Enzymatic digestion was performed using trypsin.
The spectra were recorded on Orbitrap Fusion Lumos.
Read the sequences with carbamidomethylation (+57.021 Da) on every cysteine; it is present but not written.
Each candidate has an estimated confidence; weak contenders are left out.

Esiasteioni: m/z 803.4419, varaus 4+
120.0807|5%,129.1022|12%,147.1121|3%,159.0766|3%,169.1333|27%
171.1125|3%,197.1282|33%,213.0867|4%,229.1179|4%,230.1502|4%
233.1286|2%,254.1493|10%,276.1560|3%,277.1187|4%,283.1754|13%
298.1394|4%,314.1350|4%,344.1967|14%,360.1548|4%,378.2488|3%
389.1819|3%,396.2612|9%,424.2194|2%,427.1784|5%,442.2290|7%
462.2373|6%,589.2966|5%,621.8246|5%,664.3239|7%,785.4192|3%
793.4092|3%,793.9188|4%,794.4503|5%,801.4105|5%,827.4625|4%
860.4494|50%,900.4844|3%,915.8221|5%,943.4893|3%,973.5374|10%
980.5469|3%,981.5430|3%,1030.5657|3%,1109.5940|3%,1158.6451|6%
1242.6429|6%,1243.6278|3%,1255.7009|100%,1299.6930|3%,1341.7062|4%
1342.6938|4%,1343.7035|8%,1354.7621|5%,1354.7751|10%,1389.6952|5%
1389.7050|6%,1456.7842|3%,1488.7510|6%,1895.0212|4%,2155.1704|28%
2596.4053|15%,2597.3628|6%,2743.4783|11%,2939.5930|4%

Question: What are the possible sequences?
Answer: ASIPVFPDTKPYGALGLEVPGKLPVTTWEK
Confidence: high

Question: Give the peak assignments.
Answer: 120.08 [imm(F)], 129.10 [y1-H2O], 147.11 [y1], 159.08 [b2], 169.13 [internal-PV-CO], 171.11 [internal-LG], 197.13 [internal-PV], 213.09 [internal-PD], 229.12 [internal-EV], 230.15 [internal-TK], 254.15 [b3-H2O], 276.16 [y2], 283.18 [internal-PGK], 314.14 [internal-PDT], 344.20 [internal-PVF], 360.15 [internal-FPD], 389.18 [internal-TTW], 396.26 [internal-PGKL], 442.23 [internal-PDTK], 462.24 [y3], 664.32 [y5], 827.46 [y15++], 860.45 [y7], 973.54 [y8], 980.55 [y27+++], 1158.65 [y10], 1255.70 [y11], 1354.78 [y12], 2155.17 [y20], 2596.41 [y24], 2743.48 [y25], 2939.59 [y27]

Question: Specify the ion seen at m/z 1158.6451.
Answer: Peak at m/z 1158.6451, assigned y10: the last 10 residues (GKLPVTTWEK), charge 1+.

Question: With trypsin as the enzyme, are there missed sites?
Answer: Missed sites: 1, after K22.

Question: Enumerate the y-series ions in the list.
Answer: y1, y2, y3, y5, y7, y8, y10, y11, y12, y15, y20, y24, y25 and y27.